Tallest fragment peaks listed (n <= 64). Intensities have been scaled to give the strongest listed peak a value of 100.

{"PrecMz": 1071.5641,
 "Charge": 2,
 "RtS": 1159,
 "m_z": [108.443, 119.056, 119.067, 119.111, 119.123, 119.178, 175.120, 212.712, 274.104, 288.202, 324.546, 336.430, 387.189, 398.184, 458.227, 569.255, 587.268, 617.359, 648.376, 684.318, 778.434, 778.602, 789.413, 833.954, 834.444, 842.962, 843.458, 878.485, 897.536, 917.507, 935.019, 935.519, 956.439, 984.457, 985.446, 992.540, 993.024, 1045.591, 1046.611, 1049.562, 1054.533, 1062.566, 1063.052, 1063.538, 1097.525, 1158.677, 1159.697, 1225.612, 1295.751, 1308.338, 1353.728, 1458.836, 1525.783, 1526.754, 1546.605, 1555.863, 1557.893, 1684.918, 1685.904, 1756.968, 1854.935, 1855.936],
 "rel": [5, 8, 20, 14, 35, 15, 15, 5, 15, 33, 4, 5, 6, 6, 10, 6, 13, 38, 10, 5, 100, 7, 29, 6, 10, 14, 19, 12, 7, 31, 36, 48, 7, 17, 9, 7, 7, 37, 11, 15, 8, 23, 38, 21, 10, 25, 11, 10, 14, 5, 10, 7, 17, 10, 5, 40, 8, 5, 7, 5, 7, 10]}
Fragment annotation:
  778.434 y(13)^2+
  935.519 y(16)^2+ M+1
  1555.863 y(13)
  1063.052 parent-NH3^2+
  617.359 y(5)
  1045.591 y(9)
  935.019 y(16)^2+
  288.202 y(2)
  917.507 y(8)
  789.413 y(7)
  1158.677 y(10)
  1062.566 parent-H2O^2+
  843.458 y(14)^2+ M+1
  1525.783 b(14)
  984.457 b(9)
  274.104 b(3)
  175.120 y(1)
  842.962 y(14)^2+
  1295.751 y(11)
  587.268 b(6)
  878.485 y(15)^2+
  1225.612 b(11)
  648.376 y(11)^2+
  1097.525 b(10)
  834.444 y(14)-NH3^2+
  458.227 b(5)
  1855.936 b(17) M+1
  1353.728 b(12)
  992.540 y(17)^2+
  1854.935 b(17)
  569.255 b(6)-H2O
  387.189 b(4)
  833.954 y(14)-H2O^2+
  398.184 internal PYH
  684.318 b(7)
  1684.918 y(14)
Likeliest peptide: TGDLAEPYHLKKGDTVEIR
Certainty: 99%
Formula: C94H152N26O31; Precursor error: +0.9 ppm; Bonds covered: 14 of 18; Neutral mass: 2141.114 Da

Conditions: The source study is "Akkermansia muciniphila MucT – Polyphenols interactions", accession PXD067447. Sample origin: Akkermansia muciniphila ATCC BAA-835. Conditions of this sample: strain: MucT (ATCC BAA-835); material: cells; medium: basal medium; treatment: vehicle control; time: 12 h. Protein digestion was performed with trypsin. The instrument in this experiment was Orbitrap Exploris 480; ions were fragmented by HCD.